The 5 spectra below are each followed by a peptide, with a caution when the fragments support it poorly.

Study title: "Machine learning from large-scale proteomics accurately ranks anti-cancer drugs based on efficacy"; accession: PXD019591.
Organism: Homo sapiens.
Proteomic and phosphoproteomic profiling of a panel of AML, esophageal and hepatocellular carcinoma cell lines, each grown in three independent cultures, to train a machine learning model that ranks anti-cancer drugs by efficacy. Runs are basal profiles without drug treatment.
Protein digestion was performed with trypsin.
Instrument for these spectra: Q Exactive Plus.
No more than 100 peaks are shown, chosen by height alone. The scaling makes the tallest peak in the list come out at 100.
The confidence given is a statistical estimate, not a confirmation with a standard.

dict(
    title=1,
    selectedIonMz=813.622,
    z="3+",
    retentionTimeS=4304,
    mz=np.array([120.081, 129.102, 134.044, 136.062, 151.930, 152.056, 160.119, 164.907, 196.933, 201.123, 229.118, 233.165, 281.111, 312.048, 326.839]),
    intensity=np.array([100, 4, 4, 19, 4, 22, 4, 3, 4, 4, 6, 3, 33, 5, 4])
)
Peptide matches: {"VEAKEES[Phospho]EES[Phospho]DEDM[Oxidation]GFGLFD": "60%"}
Peak assignments: y1 = 134.044; y2 = 281.111; b2 = 229.118; a2 = 201.123; Imm-F = 120.081

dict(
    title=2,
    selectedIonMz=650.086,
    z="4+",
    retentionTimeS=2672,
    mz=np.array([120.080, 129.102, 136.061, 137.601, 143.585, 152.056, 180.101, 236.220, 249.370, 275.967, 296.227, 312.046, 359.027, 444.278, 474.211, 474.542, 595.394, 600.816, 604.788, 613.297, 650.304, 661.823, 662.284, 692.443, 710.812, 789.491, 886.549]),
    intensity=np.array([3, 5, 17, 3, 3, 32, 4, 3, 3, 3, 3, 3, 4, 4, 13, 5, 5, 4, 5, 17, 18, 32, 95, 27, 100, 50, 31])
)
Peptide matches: {"RLSSSES[Phospho]PQRDPPPPPPPPPLLR": "55%", "RLS[Phospho]SSESPQRDPPPPPPPPPLLR": "15%", "RLSSS[Phospho]ESPQRDPPPPPPPPPLLR": "10%", "RLSS[Phospho]SESPQRDPPPPPPPPPLLR": "10%"}
The peaks do not settle the modification site.
Peak assignments (top candidate): y5 = 595.394; y6 = 692.443; y7 = 789.491; y8 = 886.549; b11 2+ = 662.284; b12 2+ = 710.812; b12 3+ = 474.211; b11-H3PO4 2+ = 613.297; b12-H3PO4 2+ = 661.823; b12 3+ 13C = 474.542

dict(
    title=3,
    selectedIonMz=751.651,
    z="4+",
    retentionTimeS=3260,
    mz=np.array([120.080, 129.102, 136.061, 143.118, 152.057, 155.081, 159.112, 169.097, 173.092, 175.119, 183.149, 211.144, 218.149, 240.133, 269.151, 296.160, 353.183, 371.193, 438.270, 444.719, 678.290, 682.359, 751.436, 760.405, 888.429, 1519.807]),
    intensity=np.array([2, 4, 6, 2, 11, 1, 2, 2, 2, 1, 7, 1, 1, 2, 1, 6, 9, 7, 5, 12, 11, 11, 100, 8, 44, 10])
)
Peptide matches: {"EALGIPAAASFKHVSPAGAAVGIPLSEDEAK": "60%"}
Peak assignments: y2 = 218.149; y6 = 678.290; y8 = 888.429; y8 2+ = 444.719; b4 = 371.193; y1-H2O = 129.102; b3-H2O = 296.160; b4-H2O = 353.183; a2 = 173.092; internal PA = 169.097; internal IP-CO = 183.149; internal IP = 211.144; internal PAA = 240.133; Imm-F = 120.080

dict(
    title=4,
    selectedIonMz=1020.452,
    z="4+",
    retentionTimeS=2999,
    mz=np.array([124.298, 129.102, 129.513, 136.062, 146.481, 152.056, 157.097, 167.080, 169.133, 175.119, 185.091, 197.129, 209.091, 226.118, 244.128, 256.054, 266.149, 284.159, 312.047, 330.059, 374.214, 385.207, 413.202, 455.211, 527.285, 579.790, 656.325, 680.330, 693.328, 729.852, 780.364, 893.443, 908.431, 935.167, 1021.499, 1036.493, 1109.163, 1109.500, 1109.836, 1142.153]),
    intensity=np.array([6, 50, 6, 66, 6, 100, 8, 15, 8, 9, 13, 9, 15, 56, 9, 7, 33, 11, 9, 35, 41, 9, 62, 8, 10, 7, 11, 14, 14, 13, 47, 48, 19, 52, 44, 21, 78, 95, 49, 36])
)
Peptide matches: {"DKPSVEPVEEYDYEDLKESS[Phospho]NSVSNHQLSGFDQAR": "20%", "DKPSVEPVEEYDYEDLKESSNS[Phospho]VSNHQLSGFDQAR": "20%", "DKPSVEPVEEYDYEDLKES[Phospho]SNSVSNHQLSGFDQAR": "20%", "DKPSVEPVEEY[Phospho]DYEDLKESSNSVSNHQLSGFDQAR": "10%"}
The peaks do not settle the modification site.
Peak assignments (top candidate): y1 = 175.119; y3 = 374.214; y6 = 693.328; y7 = 780.364; y8 = 893.443; y10 2+ = 579.790; y12 2+ = 680.330; y13 2+ = 729.852; b2 = 244.128; b5 = 527.285; b6 = 656.325; y17-H3PO4 2+ = 908.431; b2-H2O = 226.118; internal PSV-H2O = 266.149; internal PSV = 284.159; internal PSVE = 413.202; internal EPVE = 455.211

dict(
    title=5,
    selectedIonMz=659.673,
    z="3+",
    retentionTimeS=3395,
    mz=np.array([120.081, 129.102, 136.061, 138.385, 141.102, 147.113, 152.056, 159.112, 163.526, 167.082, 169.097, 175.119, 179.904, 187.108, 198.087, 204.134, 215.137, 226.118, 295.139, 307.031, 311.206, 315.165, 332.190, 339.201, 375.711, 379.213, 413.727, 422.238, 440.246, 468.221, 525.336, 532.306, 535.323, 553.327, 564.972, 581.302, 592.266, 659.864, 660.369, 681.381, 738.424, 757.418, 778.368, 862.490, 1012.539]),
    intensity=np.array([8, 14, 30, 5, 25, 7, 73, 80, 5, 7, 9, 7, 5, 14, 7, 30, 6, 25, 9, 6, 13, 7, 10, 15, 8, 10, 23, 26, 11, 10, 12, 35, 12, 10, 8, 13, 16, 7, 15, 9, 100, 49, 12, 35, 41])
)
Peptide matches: {"SVPAGLTLQSVS[Phospho]PQSLQGK": "90%"}
Calculated mass: 1975.9980 Da
Peak assignments: y1 = 147.113; y2 = 204.134; y3 = 332.190; y5 = 532.306; y7 = 757.418; y7 2+ = 379.213; b2 = 187.108; y1-H2O = 129.102; y3-NH3 = 315.165; y8-H3PO4 2+ = 413.727; y10-H3PO4 = 1012.539; b2-H2O = 169.097; a2 = 159.112; internal PAG = 226.118; internal PAGL = 339.201; internal PAGLT = 440.246